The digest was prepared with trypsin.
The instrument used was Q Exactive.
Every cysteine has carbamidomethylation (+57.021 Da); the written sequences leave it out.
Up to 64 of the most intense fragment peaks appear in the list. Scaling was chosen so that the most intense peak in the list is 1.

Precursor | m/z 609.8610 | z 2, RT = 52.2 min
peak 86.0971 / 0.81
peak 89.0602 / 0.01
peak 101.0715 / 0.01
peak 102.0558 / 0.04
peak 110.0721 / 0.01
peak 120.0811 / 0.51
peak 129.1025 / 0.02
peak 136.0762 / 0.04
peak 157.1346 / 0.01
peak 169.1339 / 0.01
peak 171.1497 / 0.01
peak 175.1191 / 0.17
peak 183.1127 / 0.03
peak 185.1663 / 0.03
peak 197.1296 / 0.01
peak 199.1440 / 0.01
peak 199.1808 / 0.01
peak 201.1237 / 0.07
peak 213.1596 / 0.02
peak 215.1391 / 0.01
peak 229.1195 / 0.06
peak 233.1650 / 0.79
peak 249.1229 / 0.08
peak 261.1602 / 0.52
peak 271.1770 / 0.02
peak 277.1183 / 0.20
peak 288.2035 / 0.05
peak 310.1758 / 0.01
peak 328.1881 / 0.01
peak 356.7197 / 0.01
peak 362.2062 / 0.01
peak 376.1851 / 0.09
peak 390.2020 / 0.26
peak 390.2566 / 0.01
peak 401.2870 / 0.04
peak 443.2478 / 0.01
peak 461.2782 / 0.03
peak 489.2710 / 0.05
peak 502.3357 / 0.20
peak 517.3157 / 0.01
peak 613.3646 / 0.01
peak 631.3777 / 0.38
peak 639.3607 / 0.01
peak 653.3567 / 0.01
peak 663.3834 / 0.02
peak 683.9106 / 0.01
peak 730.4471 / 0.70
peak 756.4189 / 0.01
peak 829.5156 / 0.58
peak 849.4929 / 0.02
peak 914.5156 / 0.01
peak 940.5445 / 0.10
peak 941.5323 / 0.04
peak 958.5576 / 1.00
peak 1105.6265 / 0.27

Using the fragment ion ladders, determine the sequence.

The precursor sits at m/z 609.8610 with charge 2+, so the neutral mass is 1217.707 Da.

y series, C-terminal residue first, counted from water plus a proton (19.018):
y1 175.1191: +156.1013 = R
y2 288.2035: +113.0844 = L/I
y3 401.2870: +113.0835 = L/I
y4 502.3357: +101.0487 = T
y5 631.3777: +129.0420 = E
y6 730.4471: +99.0694 = V
y7 829.5156: +99.0685 = V
y8 958.5576: +129.0420 = E
y9 1105.6265: +147.0689 = F
Taking the last y ion from MH+ leaves 113.09 = L/I

Here is the b series, read from the N-terminus and starting from a proton (1.007):
b2 261.1602: +260.1529 = a gap that could be F + L/I
b3 390.2020: +129.0418 = E
b4 489.2710: +99.0690 = V

Assigned peptide IFEVVETLLR, theoretical mass 1217.702 Da. The masses do not tell L from I, so that choice is not read from the ladders.

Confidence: 0.99
Peak assignments: 175.1191 -> y1, 288.2035 -> y2, 401.2870 -> y3, 502.3357 -> y4, 631.3777 -> y5, 730.4471 -> y6, 829.5156 -> y7, 958.5576 -> y8, 1105.6265 -> y9, 261.1602 -> b2, 390.2020 -> b3, 489.2710 -> b4, 271.1770 -> y2-NH3, 613.3646 -> y5-H2O, 356.7197 -> y6-H2O(2+), 940.5445 -> y8-H2O, 941.5323 -> y8-NH3, 233.1650 -> a2, 362.2062 -> a3, 461.2782 -> a4, 171.1497 -> int(VV-CO), 197.1296 -> int(TL-H2O), 199.1440 -> int(VV), 201.1237 -> int(EV-CO), 215.1391 -> int(TL), 229.1195 -> int(EV), 249.1229 -> int(FE-CO), 277.1183 -> int(FE), 310.1758 -> int(EVV-H2O), 328.1881 -> int(EVV), 376.1851 -> int(FEV), 443.2478 -> int(VETL), 86.0971 -> imm L/I, 102.0558 -> imm E, 120.0811 -> imm F